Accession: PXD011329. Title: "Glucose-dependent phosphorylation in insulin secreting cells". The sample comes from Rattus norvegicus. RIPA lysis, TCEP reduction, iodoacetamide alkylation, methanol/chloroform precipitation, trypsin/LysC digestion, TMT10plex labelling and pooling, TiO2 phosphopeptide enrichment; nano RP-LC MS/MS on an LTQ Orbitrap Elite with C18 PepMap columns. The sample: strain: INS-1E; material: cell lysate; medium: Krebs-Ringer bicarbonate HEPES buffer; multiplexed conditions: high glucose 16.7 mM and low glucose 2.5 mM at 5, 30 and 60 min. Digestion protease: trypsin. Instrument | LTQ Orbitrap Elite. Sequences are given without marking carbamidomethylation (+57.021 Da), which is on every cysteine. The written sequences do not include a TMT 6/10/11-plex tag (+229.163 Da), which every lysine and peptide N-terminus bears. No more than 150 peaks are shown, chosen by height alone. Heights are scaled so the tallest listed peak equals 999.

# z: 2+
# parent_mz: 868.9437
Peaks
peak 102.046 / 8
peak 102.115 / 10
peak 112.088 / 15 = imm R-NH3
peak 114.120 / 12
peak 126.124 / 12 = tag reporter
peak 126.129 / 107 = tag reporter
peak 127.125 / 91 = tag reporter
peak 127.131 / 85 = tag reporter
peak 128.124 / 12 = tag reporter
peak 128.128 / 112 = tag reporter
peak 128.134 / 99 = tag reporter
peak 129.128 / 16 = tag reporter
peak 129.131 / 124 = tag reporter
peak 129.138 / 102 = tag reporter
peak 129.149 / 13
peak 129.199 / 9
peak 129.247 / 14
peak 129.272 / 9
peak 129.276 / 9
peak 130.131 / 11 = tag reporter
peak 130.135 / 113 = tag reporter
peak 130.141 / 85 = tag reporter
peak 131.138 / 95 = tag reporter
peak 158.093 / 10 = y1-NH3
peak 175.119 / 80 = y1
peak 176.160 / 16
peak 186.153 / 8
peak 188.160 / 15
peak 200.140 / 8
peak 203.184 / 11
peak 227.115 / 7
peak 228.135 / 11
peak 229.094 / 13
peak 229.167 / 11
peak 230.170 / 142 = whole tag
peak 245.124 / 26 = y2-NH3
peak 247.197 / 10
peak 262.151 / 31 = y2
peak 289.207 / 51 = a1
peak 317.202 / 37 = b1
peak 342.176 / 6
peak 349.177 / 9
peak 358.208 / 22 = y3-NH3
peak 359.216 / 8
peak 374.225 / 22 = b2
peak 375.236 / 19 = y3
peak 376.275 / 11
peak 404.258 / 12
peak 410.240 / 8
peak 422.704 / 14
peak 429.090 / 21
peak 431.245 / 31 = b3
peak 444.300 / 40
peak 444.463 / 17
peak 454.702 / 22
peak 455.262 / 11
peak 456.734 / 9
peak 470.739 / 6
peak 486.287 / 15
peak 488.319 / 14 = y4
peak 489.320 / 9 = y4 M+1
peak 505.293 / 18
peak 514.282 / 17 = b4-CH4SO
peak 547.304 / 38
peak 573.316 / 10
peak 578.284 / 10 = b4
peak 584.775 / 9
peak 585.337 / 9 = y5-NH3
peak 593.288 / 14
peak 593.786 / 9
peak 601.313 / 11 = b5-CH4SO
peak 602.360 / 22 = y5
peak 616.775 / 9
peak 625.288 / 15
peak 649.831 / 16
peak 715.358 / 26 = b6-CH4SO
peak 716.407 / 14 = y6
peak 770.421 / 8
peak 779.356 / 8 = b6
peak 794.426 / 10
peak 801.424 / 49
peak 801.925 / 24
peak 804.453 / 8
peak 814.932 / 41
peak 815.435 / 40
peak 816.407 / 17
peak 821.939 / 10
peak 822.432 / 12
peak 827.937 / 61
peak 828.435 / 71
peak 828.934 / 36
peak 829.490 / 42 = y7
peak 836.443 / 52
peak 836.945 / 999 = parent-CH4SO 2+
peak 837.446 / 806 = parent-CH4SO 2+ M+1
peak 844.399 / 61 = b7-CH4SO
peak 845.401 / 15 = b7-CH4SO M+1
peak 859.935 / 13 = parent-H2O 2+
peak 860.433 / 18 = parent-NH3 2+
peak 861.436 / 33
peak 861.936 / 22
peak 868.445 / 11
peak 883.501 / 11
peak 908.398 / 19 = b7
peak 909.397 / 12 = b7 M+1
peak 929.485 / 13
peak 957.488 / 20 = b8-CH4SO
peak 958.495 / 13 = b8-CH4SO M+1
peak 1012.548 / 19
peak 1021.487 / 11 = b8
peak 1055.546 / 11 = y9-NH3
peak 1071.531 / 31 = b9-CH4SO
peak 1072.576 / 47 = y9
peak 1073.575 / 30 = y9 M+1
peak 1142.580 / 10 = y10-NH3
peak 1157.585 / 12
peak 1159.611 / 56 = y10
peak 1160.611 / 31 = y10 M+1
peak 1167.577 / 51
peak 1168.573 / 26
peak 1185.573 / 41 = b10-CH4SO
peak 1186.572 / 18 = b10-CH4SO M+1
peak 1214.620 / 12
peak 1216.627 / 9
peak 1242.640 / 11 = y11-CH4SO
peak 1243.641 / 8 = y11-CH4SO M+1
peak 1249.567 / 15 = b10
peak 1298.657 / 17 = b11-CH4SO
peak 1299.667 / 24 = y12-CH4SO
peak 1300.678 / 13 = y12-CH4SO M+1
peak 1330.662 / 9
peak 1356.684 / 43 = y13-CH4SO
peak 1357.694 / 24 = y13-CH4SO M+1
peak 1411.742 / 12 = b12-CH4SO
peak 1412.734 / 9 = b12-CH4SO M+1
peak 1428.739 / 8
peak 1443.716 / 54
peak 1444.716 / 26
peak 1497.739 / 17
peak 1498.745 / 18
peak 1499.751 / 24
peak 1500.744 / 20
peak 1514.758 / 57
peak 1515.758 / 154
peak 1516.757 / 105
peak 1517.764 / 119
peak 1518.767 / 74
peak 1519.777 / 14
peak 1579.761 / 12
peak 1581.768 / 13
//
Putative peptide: SGGM[Oxidation]SNELNNIISR (very strong, 99%)
Modified residues: oxidation on M4 | Mass error: +0.1 ppm | Intensity explained: 69% | Protein match: ATP-citrate synthase (Acly, P16638) | Location: 662-675 | Protein's organism: Rattus norvegicus | Precursor neutral mass: 1735.873 Da